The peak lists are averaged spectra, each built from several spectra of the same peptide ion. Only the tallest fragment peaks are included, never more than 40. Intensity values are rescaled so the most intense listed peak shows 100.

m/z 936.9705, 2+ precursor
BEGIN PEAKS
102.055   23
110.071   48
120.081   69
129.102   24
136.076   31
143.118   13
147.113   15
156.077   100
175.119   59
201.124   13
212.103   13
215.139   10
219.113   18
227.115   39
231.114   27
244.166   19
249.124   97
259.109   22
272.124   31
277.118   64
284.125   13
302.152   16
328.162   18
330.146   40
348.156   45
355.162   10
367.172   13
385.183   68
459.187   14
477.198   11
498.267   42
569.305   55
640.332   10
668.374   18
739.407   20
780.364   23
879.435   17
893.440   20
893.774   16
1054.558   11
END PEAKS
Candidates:
* EFAEATGIDSLAVAIGTAH 99%
Modified residues: none
Chemical formula: C82H129N21O29
Calculated monoisotopic mass: 1871.9265 Da
Bonds covered: 12 of 18
Protein match: D-tagatose-1,6-bisphosphate aldolase subunit GatY (gatY, P0C8J6)
Protein's organism: Escherichia coli
Stretches of unproven order: E1-F2, A5-I8, D9-L11
What each peak is: 156.077 -> y1, 249.124 -> a2, 120.081 -> immonium F, 385.183 -> y4, 277.118 -> b2, 569.305 -> y6, 110.071 -> immonium H, 348.156 -> b3, 498.267 -> y5, 330.146 -> b3-18, 227.115 -> y2, 272.124 -> int. AEA, 102.055 -> a1, 259.109 -> b2-18, 739.407 -> y8, 328.162 -> y3, 668.374 -> y7, 219.113 -> int. FA, 459.187 -> b4-18, 367.172 -> y4-18, 201.124 -> int. SL, 477.198 -> b4, 1054.558 -> y11

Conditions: Organism: Escherichia coli. Acquired with HCD fragmentation.